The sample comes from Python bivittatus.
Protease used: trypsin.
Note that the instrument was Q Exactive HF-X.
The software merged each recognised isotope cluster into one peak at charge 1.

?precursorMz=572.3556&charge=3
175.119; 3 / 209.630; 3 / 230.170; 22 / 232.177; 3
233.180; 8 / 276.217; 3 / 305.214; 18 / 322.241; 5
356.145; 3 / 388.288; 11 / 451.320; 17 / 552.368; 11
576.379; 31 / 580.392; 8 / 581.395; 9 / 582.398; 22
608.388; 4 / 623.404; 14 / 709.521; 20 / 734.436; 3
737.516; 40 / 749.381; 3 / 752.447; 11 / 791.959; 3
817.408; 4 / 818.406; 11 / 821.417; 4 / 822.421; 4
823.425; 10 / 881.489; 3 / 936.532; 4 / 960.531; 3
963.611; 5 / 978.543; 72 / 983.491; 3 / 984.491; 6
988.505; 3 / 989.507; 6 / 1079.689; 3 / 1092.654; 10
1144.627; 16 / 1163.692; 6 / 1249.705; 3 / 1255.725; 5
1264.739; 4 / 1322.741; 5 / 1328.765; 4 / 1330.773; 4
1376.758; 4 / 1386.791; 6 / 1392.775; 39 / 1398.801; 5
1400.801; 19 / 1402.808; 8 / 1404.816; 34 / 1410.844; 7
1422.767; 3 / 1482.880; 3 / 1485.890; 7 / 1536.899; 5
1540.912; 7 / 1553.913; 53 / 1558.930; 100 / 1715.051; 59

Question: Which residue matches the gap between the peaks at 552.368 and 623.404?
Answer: The gap amounts to 71.036; the matching residue is alanine (A) at residue mass 71.037.

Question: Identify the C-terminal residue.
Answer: Lysine, i.e. K.

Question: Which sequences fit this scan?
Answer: [TMTpro]-K[TMTpro]PEEATK[TMTpro], 99%

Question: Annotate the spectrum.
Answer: 305.214 -> whole tag, 356.145 -> int. PEE, 451.320 -> y1, 552.368 -> y2, 623.404 -> y3, 709.521 -> a1, 734.436 -> y4-H2O, 737.516 -> b1, 752.447 -> y4, 881.489 -> y5, 960.531 -> y6-H2O, 963.611 -> b3, 978.543 -> y6, 1092.654 -> b4, 1163.692 -> b5, 1264.739 -> b6, 1715.051 -> precursor

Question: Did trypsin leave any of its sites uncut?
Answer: Zero missed sites.

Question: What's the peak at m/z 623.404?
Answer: m/z 623.404: y3, the last 3 residues (ATK), charge 1+.

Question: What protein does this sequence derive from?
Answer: Heat shock protein beta-1 (LOC103056613, A0A9F2KV65), residues 91 to 97.